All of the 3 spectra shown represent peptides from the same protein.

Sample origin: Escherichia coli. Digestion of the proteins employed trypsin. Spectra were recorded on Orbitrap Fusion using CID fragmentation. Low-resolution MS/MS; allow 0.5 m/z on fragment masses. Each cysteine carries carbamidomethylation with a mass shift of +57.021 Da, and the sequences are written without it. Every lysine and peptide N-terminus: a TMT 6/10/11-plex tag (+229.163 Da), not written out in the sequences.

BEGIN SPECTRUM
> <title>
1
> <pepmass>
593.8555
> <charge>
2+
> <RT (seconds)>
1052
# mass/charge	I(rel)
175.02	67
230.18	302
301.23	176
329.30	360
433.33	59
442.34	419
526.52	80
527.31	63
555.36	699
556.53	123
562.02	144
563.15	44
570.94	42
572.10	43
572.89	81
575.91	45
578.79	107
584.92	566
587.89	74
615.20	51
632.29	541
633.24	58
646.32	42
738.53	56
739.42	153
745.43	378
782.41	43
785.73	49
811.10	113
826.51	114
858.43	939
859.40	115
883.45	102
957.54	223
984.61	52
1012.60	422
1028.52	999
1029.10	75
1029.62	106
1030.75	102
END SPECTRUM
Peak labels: 175.02 -> y1, 632.29 -> y6, 745.43 -> y7, 858.43 -> y8, 329.30 -> b1, 442.34 -> b2, 555.36 -> b3, 739.42 -> b5, 826.51 -> b6, 883.45 -> b7, 1012.60 -> b8, 615.20 -> y6-NH3, 301.23 -> a1, 984.61 -> a8, 584.92 -> parent-H2O++, 556.53 -> b3 iso1, 633.24 -> y6 iso1, 859.40 -> y8 iso1
Rank 1: VILPSSGER
Match confidence: 99%

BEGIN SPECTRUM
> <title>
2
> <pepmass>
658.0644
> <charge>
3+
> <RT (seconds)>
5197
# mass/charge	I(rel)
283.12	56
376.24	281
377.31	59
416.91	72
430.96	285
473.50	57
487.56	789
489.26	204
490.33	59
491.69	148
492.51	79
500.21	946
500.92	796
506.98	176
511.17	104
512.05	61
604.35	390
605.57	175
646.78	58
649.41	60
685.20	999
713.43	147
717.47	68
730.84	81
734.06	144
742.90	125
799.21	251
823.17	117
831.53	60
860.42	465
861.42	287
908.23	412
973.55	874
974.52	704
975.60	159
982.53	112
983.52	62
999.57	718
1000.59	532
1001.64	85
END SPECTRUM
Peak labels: 376.24 -> y1, 489.26 -> y2, 604.35 -> y3, 717.47 -> y4, 831.53 -> y5, 999.57 -> y7, 713.43 -> b6, 860.42 -> b7, 430.96 -> b7++, 973.55 -> b8, 487.56 -> b8++, 685.20 -> b12++, 742.90 -> b13++, 982.53 -> y7-NH3, 500.21 -> y7++ or a3, 799.21 -> b14++ or y14-H2O++, 377.31 -> y1 iso1, 490.33 -> y2 iso1, 861.42 -> b7 iso1, 983.52 -> y7-NH3 iso1, 1000.59 -> y7 iso1
Rank 1: QGIGAGFIPANLDLK
Match confidence: 99%

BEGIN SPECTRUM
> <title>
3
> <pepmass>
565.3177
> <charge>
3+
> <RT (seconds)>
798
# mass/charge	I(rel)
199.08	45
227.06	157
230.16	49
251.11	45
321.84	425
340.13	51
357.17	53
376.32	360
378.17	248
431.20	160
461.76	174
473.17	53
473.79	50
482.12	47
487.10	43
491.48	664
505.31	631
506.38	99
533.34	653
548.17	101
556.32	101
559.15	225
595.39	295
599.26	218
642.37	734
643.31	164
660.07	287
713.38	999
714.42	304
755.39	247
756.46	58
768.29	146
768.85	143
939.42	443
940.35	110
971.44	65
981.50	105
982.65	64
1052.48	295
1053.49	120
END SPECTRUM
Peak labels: 376.32 -> y1, 505.31 -> y2, 642.37 -> y3, 321.84 -> y3++, 755.39 -> y4, 378.17 -> y4++, 981.50 -> y6, 491.48 -> y6++, 548.17 -> y7++, 431.20 -> b2, 599.26 -> b4, 713.38 -> b5, 357.17 -> b5++, 939.42 -> b7, 1052.48 -> b8, 595.39 -> b9++, 660.07 -> b10++, 506.38 -> y2 iso1, 643.31 -> y3 iso1, 714.42 -> b5 iso1, 756.46 -> y4 iso1, 940.35 -> b7 iso1, 982.65 -> y6 iso1, 1053.49 -> b8 iso1
Rank 1: SNPANPEIHEK
Match confidence: 99%

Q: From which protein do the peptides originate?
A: Cysteine synthase A (cysK, P0ABK6).

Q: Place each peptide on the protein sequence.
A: SNPANPEIHEK (145-155), QGIGAGFIPANLDLK (228-242), VILPSSGER (297-305).

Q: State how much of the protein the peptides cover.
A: 11% coverage, from 35 of 323 residues.